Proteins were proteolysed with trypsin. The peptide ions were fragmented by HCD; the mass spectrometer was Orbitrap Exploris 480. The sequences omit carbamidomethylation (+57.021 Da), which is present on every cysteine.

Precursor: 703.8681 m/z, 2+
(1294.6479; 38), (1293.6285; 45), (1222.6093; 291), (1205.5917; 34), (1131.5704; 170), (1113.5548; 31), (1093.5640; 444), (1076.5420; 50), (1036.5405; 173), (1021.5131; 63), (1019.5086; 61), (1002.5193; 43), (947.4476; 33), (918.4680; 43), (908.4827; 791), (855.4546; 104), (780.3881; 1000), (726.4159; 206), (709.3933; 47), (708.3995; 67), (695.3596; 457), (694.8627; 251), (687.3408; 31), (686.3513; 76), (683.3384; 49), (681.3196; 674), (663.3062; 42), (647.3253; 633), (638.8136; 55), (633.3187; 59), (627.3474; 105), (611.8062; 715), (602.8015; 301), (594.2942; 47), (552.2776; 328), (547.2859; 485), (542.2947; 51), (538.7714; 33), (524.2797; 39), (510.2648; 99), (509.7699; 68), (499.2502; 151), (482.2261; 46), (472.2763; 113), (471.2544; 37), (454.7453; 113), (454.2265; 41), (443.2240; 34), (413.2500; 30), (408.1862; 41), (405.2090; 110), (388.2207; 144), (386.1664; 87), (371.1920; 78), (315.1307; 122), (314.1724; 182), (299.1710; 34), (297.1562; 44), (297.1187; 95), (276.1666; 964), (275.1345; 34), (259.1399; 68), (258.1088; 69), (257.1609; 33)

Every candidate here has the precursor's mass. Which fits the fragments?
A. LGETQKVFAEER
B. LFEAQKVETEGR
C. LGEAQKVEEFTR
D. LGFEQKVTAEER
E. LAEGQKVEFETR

E

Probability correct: 99%
Fragment annotation: 780.3881 y6, 276.1666 y2, 908.4827 y7, 611.8062 y10²⁺, 681.3196 y5, 647.3253 y11²⁺, 547.2859 y9²⁺, 695.3596 precursor-NH3²⁺, 1093.5640 y9, 552.2776 y4, 602.8015 y10-H2O²⁺, 1222.6093 y10, 694.8627 precursor-H2O²⁺, 726.4159 b7, 314.1724 b3, 1036.5405 y8, 1131.5704 b10, 499.2502 b5, 315.1307 internal-EGQ, 454.7453 y7²⁺, 405.2090 y3, 627.3474 b6, 855.4546 b8, 510.2648 y8-NH3²⁺, 297.1187 internal-EGQ-H2O, 386.1664 internal-AEGQ, 371.1920 b4, 258.1088 internal-AEG, 259.1399 y2-NH3, 509.7699 y8-H2O²⁺, 708.3995 b7-H2O, 1019.5086 y8-NH3, 638.8136 y11-NH3²⁺, 1076.5420 y9-NH3, 709.3933 b7-NH3, 482.2261 b5-NH3, 1002.5193 b9, 663.3062 y5-H2O, 471.2544 a5, 443.2240 internal-EGQK, 538.7714 y9-NH3²⁺, 257.1609 internal-QK, 1113.5548 b10-H2O, 413.2500 internal-GQKV